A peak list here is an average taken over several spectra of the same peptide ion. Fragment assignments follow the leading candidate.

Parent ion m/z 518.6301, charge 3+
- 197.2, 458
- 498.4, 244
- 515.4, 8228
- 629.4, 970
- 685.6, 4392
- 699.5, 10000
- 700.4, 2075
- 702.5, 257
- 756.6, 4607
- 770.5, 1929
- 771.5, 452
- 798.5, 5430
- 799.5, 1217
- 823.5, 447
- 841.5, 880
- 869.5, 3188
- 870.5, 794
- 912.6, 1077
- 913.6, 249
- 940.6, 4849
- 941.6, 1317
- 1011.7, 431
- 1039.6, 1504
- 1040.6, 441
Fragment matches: y(5) = 515.4 | y(7) +AV = 685.6 | y(8) +A = 756.6 | b(8) = 798.5 | b(9) +A = 869.5 | b(10) +A = 940.6 | b(11) +V = 1039.6 | y(5)-NH3 = 498.4 | a(8) = 770.5 | a(9) = 841.5 | a(10) = 912.6 | a(11) = 1011.7 | b(7) or y(15)++ = 699.5 | b(8) isotope = 799.5 | b(9) isotope = 870.5 | b(10) isotope = 941.6 | b(11) isotope = 1040.6
Putative peptide: RLGADDAVAAVVLAGR
Probability: 90%
PTMs: none
Molecular formula: C66H116N22O21
Monoisotopic mass: 1552.8685 Da
Matched intensity: 91%
Cleavages seen: 4 of 15
Order not fixed by the main ion series: R1-V8, V12-R16

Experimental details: Organism of origin: Zea mays. Precursor fragmentation: HCD. MS2 resolution: low (0.5 m/z tolerance).